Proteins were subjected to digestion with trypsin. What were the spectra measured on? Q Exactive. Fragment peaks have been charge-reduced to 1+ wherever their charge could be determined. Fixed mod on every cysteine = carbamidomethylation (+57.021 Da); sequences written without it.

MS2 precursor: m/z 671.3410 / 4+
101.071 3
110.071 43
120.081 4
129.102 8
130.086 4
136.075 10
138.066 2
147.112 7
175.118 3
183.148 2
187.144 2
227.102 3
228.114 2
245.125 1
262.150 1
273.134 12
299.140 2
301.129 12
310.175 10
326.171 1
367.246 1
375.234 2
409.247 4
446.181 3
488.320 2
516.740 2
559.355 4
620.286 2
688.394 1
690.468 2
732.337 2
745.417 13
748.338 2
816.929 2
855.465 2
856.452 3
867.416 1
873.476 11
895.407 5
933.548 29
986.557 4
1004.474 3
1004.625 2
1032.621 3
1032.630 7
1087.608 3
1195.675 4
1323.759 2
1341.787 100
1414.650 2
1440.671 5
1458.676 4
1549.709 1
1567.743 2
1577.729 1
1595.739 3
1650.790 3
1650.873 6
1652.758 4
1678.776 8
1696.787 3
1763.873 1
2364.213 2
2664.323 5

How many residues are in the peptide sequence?
23 residues in total.

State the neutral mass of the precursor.
Using (m/z − 1.00728) × 4, the mass is 2681.335 Da.

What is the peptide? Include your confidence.
HYYGVQFHPEVTHTLQGEALISR (high, 99%)

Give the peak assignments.
y1 (175.118) | y2 (262.150) | y3 (375.234) | y4 (488.320) | y5 (559.355) | y6 (688.394) | y7 (745.417) | y8 (873.476) | y9 (986.557) | y10 (1087.608) | y15 (1650.873) | b2 (301.129) | b5 (620.286) | b6 (748.338) | b7 (895.407) | b8^2+ (516.740) | b12 (1458.676) | b13 (1595.739) | b14 (1696.787) | b19^3+ (732.337) | y2-17 (245.125) | y8-18 (855.465) | y8-17 (856.452) | y15-18^2+ (816.929) | y21-18 (2364.213) | b3-18 (446.181) | b12-18 (1440.671) | b13-18 (1577.729) | b14-18 (1678.776) | a2 (273.134) | a7 (867.416) | a13 (1567.743) | internal PE (227.102) | internal PEV (326.171) | imm(Q) (101.071) | imm(H) (110.071) | imm(F) (120.081) | imm(Y) (136.075)

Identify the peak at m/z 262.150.
m/z 262.150 is identified as y2, representing the last 2 residues (SR), charge 1+.

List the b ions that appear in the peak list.
b2, b5, b6, b7, b8, b12, b13, b14 and b19.

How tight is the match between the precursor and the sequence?
The mass error is -0.1 ppm, as the calculated m/z is 671.3410.